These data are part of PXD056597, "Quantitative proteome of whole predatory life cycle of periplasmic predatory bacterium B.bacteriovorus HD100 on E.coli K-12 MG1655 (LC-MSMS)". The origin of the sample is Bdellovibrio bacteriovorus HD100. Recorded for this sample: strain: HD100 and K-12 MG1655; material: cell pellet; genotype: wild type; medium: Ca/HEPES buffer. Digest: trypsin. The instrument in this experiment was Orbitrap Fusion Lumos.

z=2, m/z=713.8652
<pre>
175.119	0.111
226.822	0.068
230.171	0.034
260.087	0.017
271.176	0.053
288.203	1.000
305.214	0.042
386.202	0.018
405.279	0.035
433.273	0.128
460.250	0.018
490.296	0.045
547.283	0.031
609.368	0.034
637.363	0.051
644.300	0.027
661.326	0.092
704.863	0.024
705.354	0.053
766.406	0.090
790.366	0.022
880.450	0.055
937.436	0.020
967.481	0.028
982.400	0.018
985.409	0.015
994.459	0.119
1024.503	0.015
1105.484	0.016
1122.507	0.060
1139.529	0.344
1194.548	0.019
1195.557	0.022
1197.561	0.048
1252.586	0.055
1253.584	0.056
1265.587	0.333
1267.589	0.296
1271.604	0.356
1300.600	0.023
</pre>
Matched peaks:
175.119 → y1
288.203 → y2
460.250 → y4
547.283 → y5
661.326 → y6
790.366 → y7
937.436 → y8
994.459 → y9
433.273 → b1
490.296 → b2
637.363 → b3
766.406 → b4
880.450 → b5
967.481 → b6
1024.503 → b7
1139.529 → b8
271.176 → y2-NH3
386.202 → y3-NH3
644.300 → y6-NH3
1122.507 → b8-NH3
405.279 → a1
609.368 → a3
704.863 → prec-H2O²⁺
705.354 → prec-NH3²⁺
260.087 → internal SGD
305.214 → tag ion
Assignment: [TMTpro]-QGFENSGDLR [very high]
Chemical formula: C54[13C]7H96N16[15N]2O21
Calculated monoisotopic mass: 1425.7173 Da
Mass error: -1.0 ppm
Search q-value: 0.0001
Protein: RNA methyltransferase, TrmH family, group (Bd2995, Q6MIZ9)
Protein's organism: Bdellovibrio bacteriovorus